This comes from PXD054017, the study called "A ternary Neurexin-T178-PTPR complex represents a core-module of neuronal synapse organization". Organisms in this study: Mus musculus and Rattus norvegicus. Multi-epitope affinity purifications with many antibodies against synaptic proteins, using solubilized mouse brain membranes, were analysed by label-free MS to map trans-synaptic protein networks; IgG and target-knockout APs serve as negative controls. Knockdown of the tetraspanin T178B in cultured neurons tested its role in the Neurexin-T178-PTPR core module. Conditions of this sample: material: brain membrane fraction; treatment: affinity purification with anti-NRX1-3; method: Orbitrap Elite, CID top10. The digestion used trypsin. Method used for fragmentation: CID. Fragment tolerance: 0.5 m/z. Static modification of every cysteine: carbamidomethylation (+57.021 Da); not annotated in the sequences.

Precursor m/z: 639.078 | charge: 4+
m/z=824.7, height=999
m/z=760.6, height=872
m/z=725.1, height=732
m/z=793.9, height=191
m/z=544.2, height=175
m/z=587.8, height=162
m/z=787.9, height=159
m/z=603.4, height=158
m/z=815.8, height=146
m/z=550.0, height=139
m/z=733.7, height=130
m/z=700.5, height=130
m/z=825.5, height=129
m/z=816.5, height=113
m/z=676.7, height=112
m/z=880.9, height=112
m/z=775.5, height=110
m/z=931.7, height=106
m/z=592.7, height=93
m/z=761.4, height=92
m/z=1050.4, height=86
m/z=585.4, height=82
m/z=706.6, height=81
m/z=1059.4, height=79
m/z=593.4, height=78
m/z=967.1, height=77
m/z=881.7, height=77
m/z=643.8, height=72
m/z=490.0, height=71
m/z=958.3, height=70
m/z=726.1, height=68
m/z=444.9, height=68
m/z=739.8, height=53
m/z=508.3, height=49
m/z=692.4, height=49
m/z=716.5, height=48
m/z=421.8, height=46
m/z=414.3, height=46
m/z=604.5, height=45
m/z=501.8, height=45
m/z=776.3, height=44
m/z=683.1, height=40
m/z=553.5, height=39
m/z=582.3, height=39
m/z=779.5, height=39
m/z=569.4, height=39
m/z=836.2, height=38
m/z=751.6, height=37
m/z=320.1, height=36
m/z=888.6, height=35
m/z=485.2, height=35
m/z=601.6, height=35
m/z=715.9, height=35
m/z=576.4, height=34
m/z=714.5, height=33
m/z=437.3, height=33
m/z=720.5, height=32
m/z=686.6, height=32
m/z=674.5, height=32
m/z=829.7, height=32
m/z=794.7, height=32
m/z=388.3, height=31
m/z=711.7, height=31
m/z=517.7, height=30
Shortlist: {"SSYVALATLQAYTSMHLFFQFK": "99%"}
Modifications: none | Formula: C121H177N27O32S | Calculated monoisotopic mass: 2552.2774 Da | Share of listed intensity explained: 57% | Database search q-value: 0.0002 | Neutral mass: 2552.283 Da
Fragment assignments:
m/z=824.7, height=999, label=y13(2+)
m/z=760.6, height=872, label=y12(2+)
m/z=725.1, height=732, label=y11(2+)
m/z=793.9, height=191, label=y20(3+)
m/z=544.2, height=175, label=?
m/z=587.8, height=162, label=y14(3+)
m/z=787.9, height=159, label=?
m/z=603.4, height=158, label=b6-H2O
m/z=815.8, height=146, label=?
m/z=550.0, height=139, label=?
m/z=733.7, height=130, label=?
m/z=700.5, height=130, label=?
m/z=825.5, height=129, label=?
m/z=816.5, height=113, label=?
m/z=676.7, height=112, label=?
m/z=880.9, height=112, label=y14(2+)
m/z=775.5, height=110, label=b8-H2O
m/z=931.7, height=106, label=y15(2+)
m/z=592.7, height=93, label=y9(2+)
m/z=761.4, height=92, label=?
m/z=1050.4, height=86, label=?
m/z=585.4, height=82, label=?
m/z=706.6, height=81, label=y18(3+)
m/z=1059.4, height=79, label=?
m/z=593.4, height=78, label=?
m/z=967.1, height=77, label=y16(2+)
m/z=881.7, height=77, label=?
m/z=643.8, height=72, label=?
m/z=490.0, height=71, label=?
m/z=958.3, height=70, label=?
m/z=726.1, height=68, label=?
m/z=444.9, height=68, label=?
m/z=739.8, height=53, label=?
m/z=508.3, height=49, label=b5
m/z=692.4, height=49, label=b7
m/z=716.5, height=48, label=?
m/z=421.8, height=46, label=?
m/z=414.3, height=46, label=?
m/z=604.5, height=45, label=b6-H2O isotope
m/z=501.8, height=45, label=?
m/z=776.3, height=44, label=b8-H2O isotope
m/z=683.1, height=40, label=?
m/z=553.5, height=39, label=?
m/z=582.3, height=39, label=?
m/z=779.5, height=39, label=?
m/z=569.4, height=39, label=y4
m/z=836.2, height=38, label=?
m/z=751.6, height=37, label=?
m/z=320.1, height=36, label=b3-H2O
m/z=888.6, height=35, label=?
m/z=485.2, height=35, label=?
m/z=601.6, height=35, label=?
m/z=715.9, height=35, label=?
m/z=576.4, height=34, label=?
m/z=714.5, height=33, label=?
m/z=437.3, height=33, label=b4
m/z=720.5, height=32, label=?
m/z=686.6, height=32, label=?
m/z=674.5, height=32, label=?
m/z=829.7, height=32, label=?
m/z=794.7, height=32, label=?
m/z=388.3, height=31, label=?
m/z=711.7, height=31, label=?
m/z=517.7, height=30, label=?